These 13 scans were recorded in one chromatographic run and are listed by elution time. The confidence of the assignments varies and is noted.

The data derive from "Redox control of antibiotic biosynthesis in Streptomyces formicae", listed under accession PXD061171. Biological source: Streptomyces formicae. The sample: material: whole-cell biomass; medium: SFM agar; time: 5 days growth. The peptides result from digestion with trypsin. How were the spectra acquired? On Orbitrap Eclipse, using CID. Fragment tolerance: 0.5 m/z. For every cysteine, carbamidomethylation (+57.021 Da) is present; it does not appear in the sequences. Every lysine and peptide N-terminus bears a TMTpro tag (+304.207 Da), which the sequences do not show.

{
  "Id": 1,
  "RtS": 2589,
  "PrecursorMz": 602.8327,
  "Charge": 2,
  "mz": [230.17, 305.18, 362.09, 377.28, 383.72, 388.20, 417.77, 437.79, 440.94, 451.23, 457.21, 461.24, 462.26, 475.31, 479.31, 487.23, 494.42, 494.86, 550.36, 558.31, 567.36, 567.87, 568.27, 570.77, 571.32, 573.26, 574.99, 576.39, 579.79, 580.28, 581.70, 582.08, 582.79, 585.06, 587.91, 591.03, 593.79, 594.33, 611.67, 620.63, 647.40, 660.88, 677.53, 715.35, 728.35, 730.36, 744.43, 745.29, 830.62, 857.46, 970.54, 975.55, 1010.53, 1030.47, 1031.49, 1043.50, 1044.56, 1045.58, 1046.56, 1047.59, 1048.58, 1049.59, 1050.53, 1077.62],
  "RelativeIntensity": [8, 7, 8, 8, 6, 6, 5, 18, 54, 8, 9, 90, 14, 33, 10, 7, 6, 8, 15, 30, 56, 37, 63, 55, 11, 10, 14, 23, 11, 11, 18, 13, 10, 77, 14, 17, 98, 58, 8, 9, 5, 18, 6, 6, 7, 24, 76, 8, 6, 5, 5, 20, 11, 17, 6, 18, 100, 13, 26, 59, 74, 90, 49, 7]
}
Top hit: GLPGDTANR
Est. probability: 55%
Ion assignments:
precursor-H2O++: 593.79
y4+: 461.24
b5+: 744.43
b2+: 475.31
y5-H2O+: 558.31
y7+: 730.36
y5+: 576.39
b8+: 1030.47
y4+ iso1: 462.26
b2-H2O+: 457.21
b5+ iso1: 745.29
b8+ iso1: 1031.49

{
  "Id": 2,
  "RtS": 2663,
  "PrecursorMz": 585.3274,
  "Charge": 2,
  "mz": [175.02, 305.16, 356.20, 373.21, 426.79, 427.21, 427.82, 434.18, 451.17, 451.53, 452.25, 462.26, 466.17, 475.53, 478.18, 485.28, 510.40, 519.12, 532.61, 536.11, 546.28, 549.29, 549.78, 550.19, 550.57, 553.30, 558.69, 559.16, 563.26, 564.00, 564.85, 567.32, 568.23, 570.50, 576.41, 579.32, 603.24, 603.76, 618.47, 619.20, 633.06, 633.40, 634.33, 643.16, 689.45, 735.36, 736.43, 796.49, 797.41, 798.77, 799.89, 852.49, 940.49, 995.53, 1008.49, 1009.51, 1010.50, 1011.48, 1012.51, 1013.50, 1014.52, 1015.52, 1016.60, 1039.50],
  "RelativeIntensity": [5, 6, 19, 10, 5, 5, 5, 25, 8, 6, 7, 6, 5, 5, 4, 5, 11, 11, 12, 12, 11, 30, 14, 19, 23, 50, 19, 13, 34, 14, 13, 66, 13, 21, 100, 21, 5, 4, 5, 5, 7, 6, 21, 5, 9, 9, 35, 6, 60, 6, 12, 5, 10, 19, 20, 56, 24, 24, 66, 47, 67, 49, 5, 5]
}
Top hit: ETVYPTR
Est. probability: 35%
Ion assignments:
precursor-H2O++: 576.41
b4+: 797.41
y6+: 736.43
b1+: 434.18
b3+: 634.33
y3-NH3+: 356.20
b6+: 995.53
y4+: 536.11
y3+: 373.21
y1+: 175.02

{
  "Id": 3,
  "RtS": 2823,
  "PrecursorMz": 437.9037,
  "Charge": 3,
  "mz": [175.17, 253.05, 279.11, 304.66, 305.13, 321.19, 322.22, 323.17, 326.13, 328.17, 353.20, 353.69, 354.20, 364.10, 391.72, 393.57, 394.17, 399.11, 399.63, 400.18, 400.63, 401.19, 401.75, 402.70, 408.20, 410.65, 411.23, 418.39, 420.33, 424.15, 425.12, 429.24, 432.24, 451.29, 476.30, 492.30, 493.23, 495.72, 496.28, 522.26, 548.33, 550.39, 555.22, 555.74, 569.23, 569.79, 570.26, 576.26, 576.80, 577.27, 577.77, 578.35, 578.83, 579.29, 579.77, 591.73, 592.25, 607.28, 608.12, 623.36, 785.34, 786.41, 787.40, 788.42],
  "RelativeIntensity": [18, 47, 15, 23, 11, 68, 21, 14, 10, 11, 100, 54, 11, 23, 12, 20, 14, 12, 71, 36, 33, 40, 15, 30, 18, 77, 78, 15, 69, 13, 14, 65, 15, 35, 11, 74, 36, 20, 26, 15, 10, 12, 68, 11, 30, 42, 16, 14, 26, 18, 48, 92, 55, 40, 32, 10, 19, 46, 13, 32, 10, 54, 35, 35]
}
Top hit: REDDGIFR
Est. probability: 40%
Ion assignments:
b4++: 410.65
y4+: 492.30
y5+: 607.28
b7++: 569.79
y5++: 304.66
b6++: 495.72
y1+: 175.17
precursor-H2O+++: 432.24
y5+ iso1: 608.12
y2-NH3+: 305.13

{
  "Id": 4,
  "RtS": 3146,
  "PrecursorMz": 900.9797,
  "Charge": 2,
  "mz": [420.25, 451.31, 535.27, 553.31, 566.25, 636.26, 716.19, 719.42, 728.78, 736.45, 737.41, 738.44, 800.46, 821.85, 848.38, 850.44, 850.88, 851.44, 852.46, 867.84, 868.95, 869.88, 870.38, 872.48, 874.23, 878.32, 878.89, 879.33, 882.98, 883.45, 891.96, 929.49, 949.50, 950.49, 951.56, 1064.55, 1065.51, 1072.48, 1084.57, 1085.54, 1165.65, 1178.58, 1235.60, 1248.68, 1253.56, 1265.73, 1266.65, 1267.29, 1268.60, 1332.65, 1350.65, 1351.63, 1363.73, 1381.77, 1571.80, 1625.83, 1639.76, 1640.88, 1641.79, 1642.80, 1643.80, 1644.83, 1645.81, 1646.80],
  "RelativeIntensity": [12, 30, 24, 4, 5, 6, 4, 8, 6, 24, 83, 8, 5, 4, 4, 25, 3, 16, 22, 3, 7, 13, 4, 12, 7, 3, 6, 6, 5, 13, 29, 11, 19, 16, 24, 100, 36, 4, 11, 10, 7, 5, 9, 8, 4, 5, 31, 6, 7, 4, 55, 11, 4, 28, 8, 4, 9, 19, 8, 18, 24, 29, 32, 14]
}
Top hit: unidentified

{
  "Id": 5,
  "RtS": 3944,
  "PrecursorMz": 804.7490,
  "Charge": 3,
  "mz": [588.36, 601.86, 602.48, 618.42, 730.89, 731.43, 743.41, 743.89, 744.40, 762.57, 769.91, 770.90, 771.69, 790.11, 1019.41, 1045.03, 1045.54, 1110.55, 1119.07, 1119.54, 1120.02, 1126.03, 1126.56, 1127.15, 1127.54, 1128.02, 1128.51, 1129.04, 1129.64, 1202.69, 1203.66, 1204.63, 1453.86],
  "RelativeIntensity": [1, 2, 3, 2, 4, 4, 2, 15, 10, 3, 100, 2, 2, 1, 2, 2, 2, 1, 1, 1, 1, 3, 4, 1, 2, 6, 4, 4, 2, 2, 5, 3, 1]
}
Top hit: no confident match

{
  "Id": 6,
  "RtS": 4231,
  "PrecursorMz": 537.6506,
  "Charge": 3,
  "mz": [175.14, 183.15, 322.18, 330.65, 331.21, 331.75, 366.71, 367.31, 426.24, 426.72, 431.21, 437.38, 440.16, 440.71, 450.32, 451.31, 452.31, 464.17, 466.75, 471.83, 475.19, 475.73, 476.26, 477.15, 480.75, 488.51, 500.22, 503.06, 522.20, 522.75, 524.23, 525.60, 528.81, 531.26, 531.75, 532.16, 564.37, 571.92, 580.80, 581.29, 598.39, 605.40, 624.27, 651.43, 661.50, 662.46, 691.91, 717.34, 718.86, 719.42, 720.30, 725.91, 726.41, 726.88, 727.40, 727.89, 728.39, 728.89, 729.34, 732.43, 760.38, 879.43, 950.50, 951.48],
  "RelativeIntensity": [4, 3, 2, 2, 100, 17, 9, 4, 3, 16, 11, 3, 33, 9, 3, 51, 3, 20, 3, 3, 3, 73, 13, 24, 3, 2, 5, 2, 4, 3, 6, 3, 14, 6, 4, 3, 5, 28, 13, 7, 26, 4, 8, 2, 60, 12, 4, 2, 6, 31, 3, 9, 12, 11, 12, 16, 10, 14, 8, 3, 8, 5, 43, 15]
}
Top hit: TWDTAAPLK
Est. probability: 85%
Mods: only the fixed ones
Precursor error: -1.6 ppm
Explained intensity: 54%
Ion assignments:
y3++: 331.21
b6++: 475.73
y3+: 661.50
y1+: 451.31
b6+: 950.50
b5++: 440.16
b8-H2O++: 571.92
b6+ iso1: 951.48
b8++: 580.80
y3+ iso1: 662.46
b5-H2O++: 431.21
y4++: 366.71
b5+: 879.43
y1+ iso1: 452.31
y4+: 732.43

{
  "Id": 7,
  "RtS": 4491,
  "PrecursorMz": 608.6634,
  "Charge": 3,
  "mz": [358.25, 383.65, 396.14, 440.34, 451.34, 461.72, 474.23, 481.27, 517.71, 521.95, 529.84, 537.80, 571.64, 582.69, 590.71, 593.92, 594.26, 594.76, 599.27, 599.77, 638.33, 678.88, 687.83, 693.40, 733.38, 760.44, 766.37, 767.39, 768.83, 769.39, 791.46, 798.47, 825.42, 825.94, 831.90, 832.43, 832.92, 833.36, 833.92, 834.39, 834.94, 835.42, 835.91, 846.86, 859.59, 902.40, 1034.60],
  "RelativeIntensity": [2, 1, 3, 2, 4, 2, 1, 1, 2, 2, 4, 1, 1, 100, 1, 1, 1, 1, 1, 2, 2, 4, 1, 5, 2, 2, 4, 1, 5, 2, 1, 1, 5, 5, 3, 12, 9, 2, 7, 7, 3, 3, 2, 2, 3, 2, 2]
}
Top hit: YFTGERPFYALR
Est. probability: 90%
Mods: only the fixed ones
Precursor error: -0.4 ppm
Explained intensity: 10%
Ion assignments:
b11++: 825.42
b10++: 768.83
b6++: 529.84
y11++: 678.88
y6+: 766.37
y6+ iso1: 767.39

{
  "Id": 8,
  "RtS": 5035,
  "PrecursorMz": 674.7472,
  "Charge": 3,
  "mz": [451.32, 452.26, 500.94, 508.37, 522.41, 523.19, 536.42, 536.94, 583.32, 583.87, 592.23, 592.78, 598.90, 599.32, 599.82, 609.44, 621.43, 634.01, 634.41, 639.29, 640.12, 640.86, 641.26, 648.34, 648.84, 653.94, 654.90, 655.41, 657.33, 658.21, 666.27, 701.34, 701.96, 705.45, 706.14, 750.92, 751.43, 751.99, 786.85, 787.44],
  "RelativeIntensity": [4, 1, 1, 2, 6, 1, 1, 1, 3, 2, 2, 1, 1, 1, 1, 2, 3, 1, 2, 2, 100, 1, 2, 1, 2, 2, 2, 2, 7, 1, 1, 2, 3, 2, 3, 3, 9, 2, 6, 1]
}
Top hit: no reliable match

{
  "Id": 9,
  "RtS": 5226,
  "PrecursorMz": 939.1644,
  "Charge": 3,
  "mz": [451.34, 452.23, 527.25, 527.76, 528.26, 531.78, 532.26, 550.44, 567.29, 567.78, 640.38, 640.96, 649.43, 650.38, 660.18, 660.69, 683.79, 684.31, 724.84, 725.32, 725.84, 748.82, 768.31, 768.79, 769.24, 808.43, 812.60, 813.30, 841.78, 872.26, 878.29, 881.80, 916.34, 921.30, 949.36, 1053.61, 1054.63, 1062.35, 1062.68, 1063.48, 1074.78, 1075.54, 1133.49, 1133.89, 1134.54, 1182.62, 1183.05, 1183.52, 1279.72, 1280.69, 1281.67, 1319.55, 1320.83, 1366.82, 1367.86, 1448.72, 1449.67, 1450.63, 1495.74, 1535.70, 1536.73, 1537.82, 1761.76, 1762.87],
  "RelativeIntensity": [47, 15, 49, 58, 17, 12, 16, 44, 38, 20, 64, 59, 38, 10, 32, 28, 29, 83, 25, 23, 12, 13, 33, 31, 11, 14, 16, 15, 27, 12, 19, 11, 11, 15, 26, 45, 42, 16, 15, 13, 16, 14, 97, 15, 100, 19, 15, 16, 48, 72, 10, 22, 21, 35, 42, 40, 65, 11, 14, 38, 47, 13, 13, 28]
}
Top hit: no confident match

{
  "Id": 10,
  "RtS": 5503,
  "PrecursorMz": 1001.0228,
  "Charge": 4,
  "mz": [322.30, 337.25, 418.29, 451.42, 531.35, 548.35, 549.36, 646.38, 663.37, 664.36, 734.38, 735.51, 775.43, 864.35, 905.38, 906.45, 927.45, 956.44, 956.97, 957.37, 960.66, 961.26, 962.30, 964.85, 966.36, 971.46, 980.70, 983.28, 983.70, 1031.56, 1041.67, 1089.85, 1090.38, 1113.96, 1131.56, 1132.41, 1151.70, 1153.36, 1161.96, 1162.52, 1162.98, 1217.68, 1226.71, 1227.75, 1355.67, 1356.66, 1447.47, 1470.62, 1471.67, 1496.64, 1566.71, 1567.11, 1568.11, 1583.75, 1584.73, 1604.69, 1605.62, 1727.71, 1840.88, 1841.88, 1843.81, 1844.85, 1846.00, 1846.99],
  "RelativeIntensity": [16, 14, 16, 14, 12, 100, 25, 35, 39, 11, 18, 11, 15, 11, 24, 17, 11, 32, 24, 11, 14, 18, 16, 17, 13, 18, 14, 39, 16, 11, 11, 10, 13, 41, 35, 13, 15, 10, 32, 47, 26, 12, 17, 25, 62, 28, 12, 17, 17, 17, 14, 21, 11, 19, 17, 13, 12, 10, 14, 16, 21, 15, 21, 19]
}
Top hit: unassigned

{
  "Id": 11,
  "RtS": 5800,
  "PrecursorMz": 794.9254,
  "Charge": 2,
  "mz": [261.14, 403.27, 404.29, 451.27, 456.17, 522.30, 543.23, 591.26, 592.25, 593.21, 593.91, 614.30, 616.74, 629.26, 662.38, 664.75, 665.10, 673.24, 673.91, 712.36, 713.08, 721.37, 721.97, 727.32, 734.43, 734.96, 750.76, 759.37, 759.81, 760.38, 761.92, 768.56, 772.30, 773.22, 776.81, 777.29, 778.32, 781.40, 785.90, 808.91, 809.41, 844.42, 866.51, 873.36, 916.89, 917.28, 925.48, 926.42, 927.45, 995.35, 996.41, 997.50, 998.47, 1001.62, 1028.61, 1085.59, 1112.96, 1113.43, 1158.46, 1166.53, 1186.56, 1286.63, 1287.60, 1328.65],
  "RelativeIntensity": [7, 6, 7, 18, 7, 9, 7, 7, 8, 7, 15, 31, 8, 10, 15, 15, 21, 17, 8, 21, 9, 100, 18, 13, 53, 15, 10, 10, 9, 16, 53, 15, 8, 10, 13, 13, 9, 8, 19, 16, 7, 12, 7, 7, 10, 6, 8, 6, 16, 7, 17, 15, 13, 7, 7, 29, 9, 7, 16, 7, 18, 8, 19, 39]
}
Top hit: unknown

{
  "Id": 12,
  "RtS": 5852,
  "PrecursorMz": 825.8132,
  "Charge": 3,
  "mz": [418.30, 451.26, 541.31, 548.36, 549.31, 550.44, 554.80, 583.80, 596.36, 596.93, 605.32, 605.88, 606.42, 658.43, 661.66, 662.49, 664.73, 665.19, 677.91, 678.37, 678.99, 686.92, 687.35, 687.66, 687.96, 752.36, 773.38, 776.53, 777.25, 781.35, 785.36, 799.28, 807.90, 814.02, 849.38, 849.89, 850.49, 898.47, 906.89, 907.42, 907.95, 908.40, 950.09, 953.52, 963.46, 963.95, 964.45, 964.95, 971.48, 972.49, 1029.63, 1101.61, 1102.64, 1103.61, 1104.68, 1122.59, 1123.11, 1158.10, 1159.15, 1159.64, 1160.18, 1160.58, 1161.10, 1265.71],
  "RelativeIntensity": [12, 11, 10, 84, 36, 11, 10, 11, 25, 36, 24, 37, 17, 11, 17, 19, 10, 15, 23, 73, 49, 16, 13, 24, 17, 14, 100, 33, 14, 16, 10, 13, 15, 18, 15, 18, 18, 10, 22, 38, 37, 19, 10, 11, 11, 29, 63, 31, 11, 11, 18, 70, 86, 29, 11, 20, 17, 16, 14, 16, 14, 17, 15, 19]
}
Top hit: no peptide assigned

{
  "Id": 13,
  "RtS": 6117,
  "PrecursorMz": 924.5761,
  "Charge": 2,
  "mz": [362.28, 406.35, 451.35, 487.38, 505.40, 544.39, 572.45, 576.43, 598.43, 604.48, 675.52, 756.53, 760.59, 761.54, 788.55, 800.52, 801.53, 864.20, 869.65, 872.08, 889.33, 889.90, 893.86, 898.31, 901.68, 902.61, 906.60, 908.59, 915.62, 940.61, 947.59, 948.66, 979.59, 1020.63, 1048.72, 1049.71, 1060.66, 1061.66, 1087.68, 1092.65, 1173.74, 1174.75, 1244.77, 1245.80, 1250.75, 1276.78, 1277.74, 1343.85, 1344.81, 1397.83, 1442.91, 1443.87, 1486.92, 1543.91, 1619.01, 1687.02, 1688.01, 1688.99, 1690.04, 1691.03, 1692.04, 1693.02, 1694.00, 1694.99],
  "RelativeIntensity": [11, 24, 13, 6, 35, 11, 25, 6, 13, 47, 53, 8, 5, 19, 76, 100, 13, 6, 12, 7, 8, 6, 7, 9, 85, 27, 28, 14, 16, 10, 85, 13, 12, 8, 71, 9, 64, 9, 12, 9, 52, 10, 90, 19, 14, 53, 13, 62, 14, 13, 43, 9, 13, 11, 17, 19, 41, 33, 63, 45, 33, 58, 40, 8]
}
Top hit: TVVALLFPAGTVTVR
Est. probability: 85%
Mods: only the fixed ones
Precursor error: +9.3 ppm
Explained intensity: 59%
Ion assignments:
y8+: 800.52
y12+: 1244.77
y9+: 947.59
b6+: 901.68
b5+: 788.55
b7+: 1048.72
y10+: 1060.66
y13+: 1343.85
b4+: 675.52
y11+: 1173.74
b3+: 604.48
y14+: 1442.91
b2+: 505.40
b6+ iso1: 902.61
b1+: 406.35
y12+ iso1: 1245.80
precursor-H2O++: 915.62
y13+ iso1: 1344.81
y9+ iso1: 948.66
y8+ iso1: 801.53
y11+ iso1: 1174.75
b7+ iso1: 1049.71
y10+ iso1: 1061.66
y14+ iso1: 1443.87
b2-H2O+: 487.38
a3+: 576.43
a5+: 760.59